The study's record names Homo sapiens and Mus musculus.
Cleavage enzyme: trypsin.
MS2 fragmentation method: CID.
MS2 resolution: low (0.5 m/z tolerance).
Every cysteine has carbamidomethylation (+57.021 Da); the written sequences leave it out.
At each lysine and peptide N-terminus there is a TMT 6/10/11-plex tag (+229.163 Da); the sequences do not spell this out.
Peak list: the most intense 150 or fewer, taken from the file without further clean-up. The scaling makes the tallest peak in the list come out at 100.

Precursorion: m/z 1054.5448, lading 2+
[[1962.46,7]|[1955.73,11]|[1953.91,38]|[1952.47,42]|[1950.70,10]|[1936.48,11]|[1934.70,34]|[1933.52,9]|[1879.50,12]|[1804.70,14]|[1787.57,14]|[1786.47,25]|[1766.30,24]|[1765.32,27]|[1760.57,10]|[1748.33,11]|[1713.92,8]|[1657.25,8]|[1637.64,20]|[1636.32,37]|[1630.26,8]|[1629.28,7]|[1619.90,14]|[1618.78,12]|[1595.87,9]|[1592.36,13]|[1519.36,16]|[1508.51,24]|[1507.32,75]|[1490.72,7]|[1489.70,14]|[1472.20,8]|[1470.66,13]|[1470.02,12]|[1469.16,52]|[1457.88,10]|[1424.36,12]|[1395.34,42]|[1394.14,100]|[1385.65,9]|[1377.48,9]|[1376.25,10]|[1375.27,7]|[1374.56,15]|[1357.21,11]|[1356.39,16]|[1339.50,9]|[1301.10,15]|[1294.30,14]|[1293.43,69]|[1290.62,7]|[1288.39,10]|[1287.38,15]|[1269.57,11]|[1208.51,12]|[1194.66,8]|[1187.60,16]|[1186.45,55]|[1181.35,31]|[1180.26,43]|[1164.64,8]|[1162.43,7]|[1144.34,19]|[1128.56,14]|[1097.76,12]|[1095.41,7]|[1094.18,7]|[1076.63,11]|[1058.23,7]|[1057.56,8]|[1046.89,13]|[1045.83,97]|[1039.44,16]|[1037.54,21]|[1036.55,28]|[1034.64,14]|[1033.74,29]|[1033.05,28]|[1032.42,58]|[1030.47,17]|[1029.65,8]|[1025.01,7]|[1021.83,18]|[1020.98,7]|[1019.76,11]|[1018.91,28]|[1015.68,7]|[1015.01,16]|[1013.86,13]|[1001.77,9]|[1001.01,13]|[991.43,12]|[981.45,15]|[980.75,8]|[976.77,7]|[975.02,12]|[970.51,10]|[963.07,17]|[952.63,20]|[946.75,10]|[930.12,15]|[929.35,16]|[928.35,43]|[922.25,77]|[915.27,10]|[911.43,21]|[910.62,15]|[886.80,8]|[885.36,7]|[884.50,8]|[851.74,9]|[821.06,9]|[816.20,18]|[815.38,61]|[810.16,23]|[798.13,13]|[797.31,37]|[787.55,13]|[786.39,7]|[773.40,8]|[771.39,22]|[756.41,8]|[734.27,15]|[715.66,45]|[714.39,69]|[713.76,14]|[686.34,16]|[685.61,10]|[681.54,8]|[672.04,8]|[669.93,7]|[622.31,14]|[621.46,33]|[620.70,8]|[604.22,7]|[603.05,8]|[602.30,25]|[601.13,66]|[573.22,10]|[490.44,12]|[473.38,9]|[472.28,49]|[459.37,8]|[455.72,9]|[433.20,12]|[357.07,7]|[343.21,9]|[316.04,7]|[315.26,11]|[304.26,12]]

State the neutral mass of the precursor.
2107.075 Da. Working: subtract the proton mass 1.00728 from the m/z, then multiply by 2.

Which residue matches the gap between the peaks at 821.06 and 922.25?
The step is 101.19; threonine (T) has residue mass 101.05 and matches it.

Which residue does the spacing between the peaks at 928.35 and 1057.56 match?
A residue mass of 129.04, that of glutamate (E), matches the observed gap of 129.21.

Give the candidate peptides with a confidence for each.
LEELTLEETSISTEER
Confidence: 99%

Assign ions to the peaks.
b1+ = 343.21; y3+ = 433.20; b2+ = 472.28; b2+ M+1 = 473.38; a3+ = 573.22; b3+ = 601.13; b3+ M+1 = 602.30; a4+ = 686.34; b4+ = 714.39; y6+ = 734.27; b5-H2O+ = 797.31; b5-H2O+ M+1 = 798.13; b5+ = 815.38; b5+ M+1 = 816.20; y7+ = 821.06; y8+ = 922.25; b6+ = 928.35; b6+ M+1 = 929.35; b7-H2O+ = 1039.44; precursor-H2O++ = 1045.83; b7+ = 1057.56; y10-H2O+ = 1162.43; y10+ = 1180.26; y10+ M+1 = 1181.35; b8+ = 1186.45; b8+ M+1 = 1187.60; b9-H2O+ = 1269.57; b9+ = 1287.38; b9+ M+1 = 1288.39; y11+ = 1293.43; y11+ M+1 = 1294.30; b10+ = 1374.56; y13+ = 1507.32; y13+ M+1 = 1508.51; y14+ = 1636.32; b14+ = 1804.70

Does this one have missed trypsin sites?
Missed cleavages: none.

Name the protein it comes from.
N-alpha-acetyltransferase 25, NatB auxiliary subunit (Naa25, Q8BWZ3, Mus musculus), residues 920 to 935.

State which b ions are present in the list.
b1, b2, b3, b4, b5, b6, b7, b8, b9, b10 and b14.